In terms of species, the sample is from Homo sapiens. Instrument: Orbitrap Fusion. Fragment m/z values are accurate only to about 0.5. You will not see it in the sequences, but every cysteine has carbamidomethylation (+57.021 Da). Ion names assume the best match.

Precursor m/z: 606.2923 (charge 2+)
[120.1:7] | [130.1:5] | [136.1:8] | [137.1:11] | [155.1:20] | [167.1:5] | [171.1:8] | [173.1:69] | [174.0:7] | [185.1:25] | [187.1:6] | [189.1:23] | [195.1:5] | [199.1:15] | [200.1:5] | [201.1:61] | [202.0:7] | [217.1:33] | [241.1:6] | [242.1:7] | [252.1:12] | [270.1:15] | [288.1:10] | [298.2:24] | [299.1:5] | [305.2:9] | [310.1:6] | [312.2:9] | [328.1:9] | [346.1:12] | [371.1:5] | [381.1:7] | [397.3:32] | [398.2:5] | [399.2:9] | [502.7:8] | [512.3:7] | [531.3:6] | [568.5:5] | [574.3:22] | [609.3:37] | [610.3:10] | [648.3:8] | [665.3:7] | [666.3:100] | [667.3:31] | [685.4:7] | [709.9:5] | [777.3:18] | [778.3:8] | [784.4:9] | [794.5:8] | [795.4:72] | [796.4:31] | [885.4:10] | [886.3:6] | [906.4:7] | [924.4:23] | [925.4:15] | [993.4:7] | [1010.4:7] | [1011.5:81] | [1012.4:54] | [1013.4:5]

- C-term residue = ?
  Residue: arginine (R).

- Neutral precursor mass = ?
  1210.570 Da [(m/z − 1.00728) × 2].

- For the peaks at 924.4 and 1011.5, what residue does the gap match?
  A difference of 87.1 is observed; it matches serine (S), residue mass 87.0.

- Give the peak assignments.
  185.1 (y1 +R(+10)) | 298.2 (y2 +L) | 397.3 (y3 +V) | 512.3 (y4 +D) | 609.3 (y5 +P) | 305.2 (y5++) | 666.3 (y6 +G) | 795.4 (y7 +E) | 924.4 (y8 +E) | 1011.5 (y9 +S) | 201.1 (b2 +AE) | 288.1 (b3 +S) | 167.1 (y1-H2O) | 648.3 (y6-H2O) | 777.3 (y7-H2O) | 906.4 (y8-H2O) | 993.4 (y9-H2O) | 270.1 (b3-H2O) | 399.2 (b4-H2O) | 173.1 (a2) | 610.3 (y5 iso1) | 667.3 (y6 iso1) | 796.4 (y7 iso1) | 925.4 (y8 iso1) | 1012.4 (y9 iso1)

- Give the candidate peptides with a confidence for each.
  AESEEGPDVLR(+10)
Match confidence: firm, 99%

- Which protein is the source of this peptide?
  Protein transport protein Sec23B (SEC23B, Q15437), residues 536 to 546.

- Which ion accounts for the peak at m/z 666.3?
  The peak at m/z 666.3 comes from y6, that is, the last 6 residues (GPDVLR), charge 1+.

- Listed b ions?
  b2 and b3.

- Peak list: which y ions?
  y1, y2, y3, y4, y5, y6, y7, y8 and y9.